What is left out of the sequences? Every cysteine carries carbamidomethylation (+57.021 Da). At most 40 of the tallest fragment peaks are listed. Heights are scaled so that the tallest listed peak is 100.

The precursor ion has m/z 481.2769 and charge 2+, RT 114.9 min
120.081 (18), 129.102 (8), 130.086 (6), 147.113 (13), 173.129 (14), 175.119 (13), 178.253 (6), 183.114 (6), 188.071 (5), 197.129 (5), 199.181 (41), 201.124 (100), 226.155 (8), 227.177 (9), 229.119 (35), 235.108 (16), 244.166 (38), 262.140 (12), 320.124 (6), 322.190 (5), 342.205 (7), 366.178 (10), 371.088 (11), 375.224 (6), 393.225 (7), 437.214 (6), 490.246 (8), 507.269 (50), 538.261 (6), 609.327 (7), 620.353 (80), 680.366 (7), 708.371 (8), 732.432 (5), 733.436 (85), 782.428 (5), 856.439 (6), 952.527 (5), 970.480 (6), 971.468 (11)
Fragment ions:
175.119  y1+ +R
322.190  y2+ +F
393.225  y3+ +A
507.269  y4+ +N
620.353  y5+ +I
733.436  y6+ +I
229.119  b2+ +DI
342.205  b3+ +I
490.246  y4-NH3+
201.124  a2+
199.181  int. II-CO
227.177  int. II
120.081  immonium F
Rank 1: DIIINAFR
Confidence in the match: 0.99
Chemical formula: C44H72N12O12; Monoisotopic mass: 960.5393 Da; Error: -0.0 ppm; Matched intensity: 66%; Cleavages seen: 6 of 7; Protein match: Pumilio domain-containing protein 12 (puf-12, Q09622); Protein positions: 344-351; Taxon: Caenorhabditis elegans; Precursor neutral mass: 960.539 Da; Order taken from the database: D1-I2

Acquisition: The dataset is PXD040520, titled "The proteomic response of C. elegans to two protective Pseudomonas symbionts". The sample material stems from Caenorhabditis elegans. Sample conditions: material: whole body; genotype: wild type; treatment: Escherichia coli OP50 (control); time: 12 h post L4 (young adult); medium: peptone-free medium plates. Enzyme used for proteolysis: trypsin. Data were collected with HCD fragmentation on Orbitrap Fusion Lumos.